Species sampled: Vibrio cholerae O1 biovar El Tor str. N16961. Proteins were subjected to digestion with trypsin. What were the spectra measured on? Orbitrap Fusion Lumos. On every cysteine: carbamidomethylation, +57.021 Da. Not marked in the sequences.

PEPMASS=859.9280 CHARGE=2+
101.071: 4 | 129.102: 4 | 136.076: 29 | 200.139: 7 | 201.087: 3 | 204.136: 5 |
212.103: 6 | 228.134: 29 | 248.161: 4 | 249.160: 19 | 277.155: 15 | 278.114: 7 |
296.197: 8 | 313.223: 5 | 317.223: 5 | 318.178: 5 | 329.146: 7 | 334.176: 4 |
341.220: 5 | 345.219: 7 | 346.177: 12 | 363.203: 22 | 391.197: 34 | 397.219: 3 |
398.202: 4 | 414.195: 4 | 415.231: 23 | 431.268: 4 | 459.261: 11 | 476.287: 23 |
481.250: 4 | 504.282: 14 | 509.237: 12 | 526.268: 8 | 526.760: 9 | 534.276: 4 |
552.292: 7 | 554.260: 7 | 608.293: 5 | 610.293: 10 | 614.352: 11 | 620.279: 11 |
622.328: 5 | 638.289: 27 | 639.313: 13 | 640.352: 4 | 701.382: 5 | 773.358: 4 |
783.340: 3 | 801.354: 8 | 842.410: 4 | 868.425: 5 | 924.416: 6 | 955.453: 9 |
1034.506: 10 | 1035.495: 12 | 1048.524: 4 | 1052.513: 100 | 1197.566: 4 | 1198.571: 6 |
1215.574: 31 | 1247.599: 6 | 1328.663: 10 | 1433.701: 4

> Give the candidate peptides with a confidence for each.
GGIYLYPSTQSHPNGK (confident)

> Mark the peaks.
101.071: Q immonium; 129.102: y1-H2O; 136.076: Y immonium; 200.139: a3; 204.136: y2; 212.103: PN internal; 228.134: b3; 249.160: IY-CO internal; 277.155: IY internal; 318.178: y3; 334.176: GIY internal; 363.203: a4; 391.197: b4; 397.219: y4-H2O; 398.202: y4-NH3; 415.231: y4; 476.287: a5; 504.282: b5; 526.760: y10^2; 552.292: y5; 608.293: y11^2; 638.289: PSTQSH internal; 639.313: y6; 868.425: y8; 955.453: y9; 1034.506: y10-H2O; 1035.495: y10-NH3; 1052.513: y10; 1197.566: y11-H2O; 1198.571: y11-H2O iso1; 1215.574: y11; 1328.663: y12

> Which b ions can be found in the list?
b3, b4 and b5.

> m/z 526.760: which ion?
The ion y10^2 gives the peak at m/z 526.760; it corresponds to the last 10 residues (PSTQSHPNGK), charge 2+.

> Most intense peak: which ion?
Peak at m/z 1052.513, assigned y10: the last 10 residues (PSTQSHPNGK), charge 1+.

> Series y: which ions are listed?
y2, y3, y4, y5, y6, y8, y9, y10, y11 and y12.